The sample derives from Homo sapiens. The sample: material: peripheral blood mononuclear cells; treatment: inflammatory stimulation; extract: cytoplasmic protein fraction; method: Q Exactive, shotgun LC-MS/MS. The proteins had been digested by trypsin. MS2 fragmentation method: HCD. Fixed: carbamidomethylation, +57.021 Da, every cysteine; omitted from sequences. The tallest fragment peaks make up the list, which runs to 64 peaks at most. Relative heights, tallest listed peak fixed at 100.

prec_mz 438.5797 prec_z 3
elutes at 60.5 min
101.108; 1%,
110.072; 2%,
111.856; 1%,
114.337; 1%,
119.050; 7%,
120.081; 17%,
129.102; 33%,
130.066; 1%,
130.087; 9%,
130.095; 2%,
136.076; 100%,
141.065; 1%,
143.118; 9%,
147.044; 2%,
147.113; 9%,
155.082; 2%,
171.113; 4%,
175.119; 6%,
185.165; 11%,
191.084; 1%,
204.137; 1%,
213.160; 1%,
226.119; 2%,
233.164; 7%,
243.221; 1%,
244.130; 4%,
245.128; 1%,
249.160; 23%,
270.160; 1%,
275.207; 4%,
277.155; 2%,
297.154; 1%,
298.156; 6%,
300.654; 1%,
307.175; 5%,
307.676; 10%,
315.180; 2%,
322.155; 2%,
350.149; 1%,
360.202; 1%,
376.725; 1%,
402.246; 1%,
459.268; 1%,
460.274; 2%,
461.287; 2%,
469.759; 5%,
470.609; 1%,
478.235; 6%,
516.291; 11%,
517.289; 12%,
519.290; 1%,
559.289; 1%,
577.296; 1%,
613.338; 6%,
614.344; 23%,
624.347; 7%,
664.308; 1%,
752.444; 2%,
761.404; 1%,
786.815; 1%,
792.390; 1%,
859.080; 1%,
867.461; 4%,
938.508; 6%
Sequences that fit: {"YLVADKYWKK": "very high"}
Mods: none
Molecular formula: C65H96N14O15
Precursor mass error: -0.5 ppm
Matched intensity: 61%
From protein: Lysosomal Pro-X carboxypeptidase (PRCP, P42785)
Protein positions: 72-81
Species: Homo sapiens
Measured neutral mass: 1312.717 Da
Stretches of unproven order: Y1-L2
Ion assignments:
101.108,Imm-K
129.102,y1-H2O
130.087,y1-NH3
136.076,Imm-Y
143.118,internal-VA-CO
147.113,y1
171.113,internal-VA
185.165,internal-LV-CO
213.160,internal-LV
244.130,internal-DK
249.160,a2
275.207,y2
277.155,b2
315.180,internal-WK
322.155,internal-YW-CO
350.149,internal-YW
376.725,y5++
461.287,y3
469.759,y7++
519.290,y8++
624.347,y4
752.444,y5
867.461,y6
938.508,y7